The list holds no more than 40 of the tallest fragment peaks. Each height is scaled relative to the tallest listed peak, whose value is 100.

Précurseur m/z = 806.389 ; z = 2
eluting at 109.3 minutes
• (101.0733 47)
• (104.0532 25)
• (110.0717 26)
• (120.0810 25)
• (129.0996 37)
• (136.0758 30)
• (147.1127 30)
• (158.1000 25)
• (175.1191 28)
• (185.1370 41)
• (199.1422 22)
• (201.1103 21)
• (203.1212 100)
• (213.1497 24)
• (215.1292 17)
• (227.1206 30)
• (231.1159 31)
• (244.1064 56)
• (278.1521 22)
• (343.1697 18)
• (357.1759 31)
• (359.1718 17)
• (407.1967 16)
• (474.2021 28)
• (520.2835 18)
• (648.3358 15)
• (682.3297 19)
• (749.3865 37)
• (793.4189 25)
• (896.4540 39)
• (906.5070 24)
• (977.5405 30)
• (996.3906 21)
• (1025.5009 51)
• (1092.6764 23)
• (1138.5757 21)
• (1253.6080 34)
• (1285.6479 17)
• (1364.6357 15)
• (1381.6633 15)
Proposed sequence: MVQDIEFTQIEMK
Confidence in the match: near certain, 99%
Mods: none; Chemical formula: C70H114N16O23S2; Theoretical neutral mass: 1610.7684 Da; Share of listed intensity explained: 51%; Source protein: Charged multivesicular body protein 6 (CHMP6, Q5ZL55); Organism: Gallus gallus; Measured neutral mass: 1610.763 Da; Order not shown by the fragments: M1-V2
Peak identities: {"imm(M)": 104.0532, "imm(F)": 120.0810, "y1+": 147.1127, "a2+": 203.1212, "b2+": 231.1159, "y2+": 278.1521, "QDI internal": 357.1759, "b3+": 359.1718, "y3+": 407.1967, "b4+": 474.2021, "y4+": 520.2835, "y5+": 648.3358, "y11-H2O++": 682.3297, "y6+": 749.3865, "y7+": 896.4540, "y8+": 1025.5009, "y9+": 1138.5757, "y10+": 1253.6080, "y11-NH3+": 1364.6357, "y11+": 1381.6633}

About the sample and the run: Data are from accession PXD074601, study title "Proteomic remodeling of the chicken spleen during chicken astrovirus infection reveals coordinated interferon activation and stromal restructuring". Sample: Gallus gallus. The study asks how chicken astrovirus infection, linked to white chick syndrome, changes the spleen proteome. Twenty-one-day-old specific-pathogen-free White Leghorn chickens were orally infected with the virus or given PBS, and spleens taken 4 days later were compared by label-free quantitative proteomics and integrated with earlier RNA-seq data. Experimental condition: strain: specific-pathogen-free White Leghorn; material: spleen; time: 4 days post-infection. The proteins were cleaved with trypsin. Tandem mass spectra were obtained on Q Exactive.